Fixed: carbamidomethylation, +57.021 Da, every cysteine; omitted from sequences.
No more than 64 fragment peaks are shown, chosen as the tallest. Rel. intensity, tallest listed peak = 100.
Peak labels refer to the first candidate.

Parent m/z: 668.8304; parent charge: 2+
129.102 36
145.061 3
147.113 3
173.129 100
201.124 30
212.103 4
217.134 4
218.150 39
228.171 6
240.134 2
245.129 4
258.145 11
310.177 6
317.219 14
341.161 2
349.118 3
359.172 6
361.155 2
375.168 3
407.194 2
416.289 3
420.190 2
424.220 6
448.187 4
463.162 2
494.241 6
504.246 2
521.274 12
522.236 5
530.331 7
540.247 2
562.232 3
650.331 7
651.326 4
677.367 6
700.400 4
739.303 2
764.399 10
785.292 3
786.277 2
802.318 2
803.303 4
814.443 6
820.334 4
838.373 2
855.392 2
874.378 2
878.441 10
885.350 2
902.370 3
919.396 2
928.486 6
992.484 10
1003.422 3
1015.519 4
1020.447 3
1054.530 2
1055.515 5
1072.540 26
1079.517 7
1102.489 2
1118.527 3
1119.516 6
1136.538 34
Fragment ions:
218.150	y2 +KA
317.219	y3 +V
416.289	y4 +V
530.331	y5 +N
677.367	y6 +M[+15.9949]
764.399	y7 +S
878.441	y8 +N
992.484	y9 +N
1079.517	y10 +S
1136.538	y11 +G
201.124	b2 +SL
258.145	b3 +G
1020.447	b10
1119.516	b11 +V
700.400	y7-CH4SO
814.443	y8-CH4SO
928.486	y9-CH4SO
1015.519	y10-CH4SO
1072.540	y11-CH4SO
1118.527	y11-H2O
240.134	b3-H2O
1003.422	b10-NH3
1055.515	b11-CH4SO
1102.489	b11-NH3
173.129	a2
145.061	internal GS
228.171	internal VK
349.118	internal NSM[+15.9949]
361.155	internal M[+15.9949]NV
448.187	internal SM[+15.9949]NV
463.162	internal NNSM[+15.9949]
Candidate peptides:
- SLGSNNSM[+15.9949]NVVKA | 0.99
Modified residues: oxidation on M8
Formula: C53H93N17O21S
Precursor mass error: +0.7 ppm
Bonds covered: 10 of 12

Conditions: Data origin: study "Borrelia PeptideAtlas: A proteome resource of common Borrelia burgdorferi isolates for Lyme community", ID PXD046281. The biological material was derived from Borreliella burgdorferi. Experimental condition: run type: fraction series; strain: B31-5A4; extract: total proteome, high pH reversed-phase fractionation; fraction: fraction 2.